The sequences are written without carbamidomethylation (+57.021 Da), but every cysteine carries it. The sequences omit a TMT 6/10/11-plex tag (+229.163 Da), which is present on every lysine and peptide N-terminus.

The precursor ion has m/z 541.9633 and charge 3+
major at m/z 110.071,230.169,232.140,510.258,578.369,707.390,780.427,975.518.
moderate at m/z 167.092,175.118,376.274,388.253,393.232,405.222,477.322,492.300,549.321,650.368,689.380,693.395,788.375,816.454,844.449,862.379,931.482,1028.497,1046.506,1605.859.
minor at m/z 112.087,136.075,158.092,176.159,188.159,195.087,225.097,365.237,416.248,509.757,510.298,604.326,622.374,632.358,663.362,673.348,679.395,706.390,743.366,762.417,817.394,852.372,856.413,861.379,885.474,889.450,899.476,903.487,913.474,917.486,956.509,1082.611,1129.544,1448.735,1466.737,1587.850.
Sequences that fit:
#1 YVGTGHSDTTK, confident
Modified residues: only the fixed ones
Calculated monoisotopic mass: 1622.8670 Da
Explained intensity: 64%
Cleavages seen: 10 of 10
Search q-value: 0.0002
Source protein: Splicing factor 3B subunit 5 (NEMVEDRAFT_v1g237113, A7SCP5)
Location: 18-28
Species: Nematostella vectensis
Observed mass: 1622.868 Da
Residues the ladder does not order: none
Peak identities: y1 = 376.274, y2 = 477.322, y3 = 578.369, y4 = 693.395, y5 = 780.427, y6 = 917.486, b1 = 393.232, b2 = 492.300, b3 = 549.321, b4 = 650.368, b5 = 707.390, b6 = 844.449, b7 = 931.482, b8 = 1046.506, y5-H2O = 762.417, y6-H2O = 899.476, b4-H2O = 632.358, b5-H2O = 689.380, b7-H2O = 913.474, b8-H2O = 1028.497, b9-H2O = 1129.544, a1 = 365.237, a4 = 622.374, a5 = 679.395, a6 = 816.454, a7 = 903.487, GH-CO internal = 167.092, GH internal = 195.087, HS internal = 225.097, imm H = 110.071, imm Y = 136.075, whole tag = 230.169

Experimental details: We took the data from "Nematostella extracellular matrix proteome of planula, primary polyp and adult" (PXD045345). This one is from Nematostella vectensis. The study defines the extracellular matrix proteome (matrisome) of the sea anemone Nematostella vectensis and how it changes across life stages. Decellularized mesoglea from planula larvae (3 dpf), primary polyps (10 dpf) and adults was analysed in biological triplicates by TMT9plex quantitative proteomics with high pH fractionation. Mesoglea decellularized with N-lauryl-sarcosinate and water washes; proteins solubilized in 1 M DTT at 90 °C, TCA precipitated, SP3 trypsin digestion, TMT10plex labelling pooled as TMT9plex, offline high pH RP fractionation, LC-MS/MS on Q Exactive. Conditions of this sample: material: decellularized mesoglea (extracellular matrix). Protein digestion was performed with trypsin. Measured on Q Exactive.